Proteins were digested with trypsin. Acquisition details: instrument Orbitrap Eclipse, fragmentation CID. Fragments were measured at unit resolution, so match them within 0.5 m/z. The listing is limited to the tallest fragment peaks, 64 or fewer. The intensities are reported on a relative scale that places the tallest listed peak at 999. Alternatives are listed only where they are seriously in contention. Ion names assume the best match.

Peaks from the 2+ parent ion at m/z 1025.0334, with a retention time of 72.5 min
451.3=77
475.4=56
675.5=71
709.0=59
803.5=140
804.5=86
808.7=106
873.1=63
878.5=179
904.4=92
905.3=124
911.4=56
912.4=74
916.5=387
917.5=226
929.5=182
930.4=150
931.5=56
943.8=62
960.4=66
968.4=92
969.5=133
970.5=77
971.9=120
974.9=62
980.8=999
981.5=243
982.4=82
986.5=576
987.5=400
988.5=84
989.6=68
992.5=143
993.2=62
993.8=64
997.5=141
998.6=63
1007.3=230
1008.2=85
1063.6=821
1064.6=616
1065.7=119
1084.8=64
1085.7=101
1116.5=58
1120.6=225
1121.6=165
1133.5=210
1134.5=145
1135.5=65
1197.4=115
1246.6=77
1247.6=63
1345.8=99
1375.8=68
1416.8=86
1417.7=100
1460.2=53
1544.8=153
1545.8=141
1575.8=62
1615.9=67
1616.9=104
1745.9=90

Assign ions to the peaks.
y9 (929.5) | y10 (986.5) | y11 (1133.5) | y12 (1246.6) | b2 (475.4) | b4 (675.5) | b5 (803.5) | b6 (916.5) | b7 (1063.6) | b8 (1120.6) | b10 (1345.8) | b11 (1416.8) | b12 (1544.8) | b13 (1615.9) | y9-H2O (911.4) | y9-NH3 (912.4) | y10-H2O (968.4) | y10-NH3 (969.5) | y11-NH3 (1116.5) | b5 isotope (804.5) | b6 isotope (917.5) | y10-NH3 isotope (970.5) | y10 isotope (987.5) | b7 isotope (1064.6) | b8 isotope (1121.6) | y11 isotope (1134.5) | y12 isotope (1247.6) | b12 isotope (1545.8)

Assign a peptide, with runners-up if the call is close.
(tmtpro)-AVAEQLFGPQAQAENTA (0.99)

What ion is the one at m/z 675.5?
m/z 675.5: b4, the first 4 residues (AVAE), charge 1+.

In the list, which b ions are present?
b2, b4, b5, b6, b7, b8, b10, b11, b12 and b13.

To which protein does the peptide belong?
Retinaldehyde-binding protein 1 (RLBP1, P12271), residues 300 to 316.

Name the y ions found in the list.
y9, y10, y11 and y12.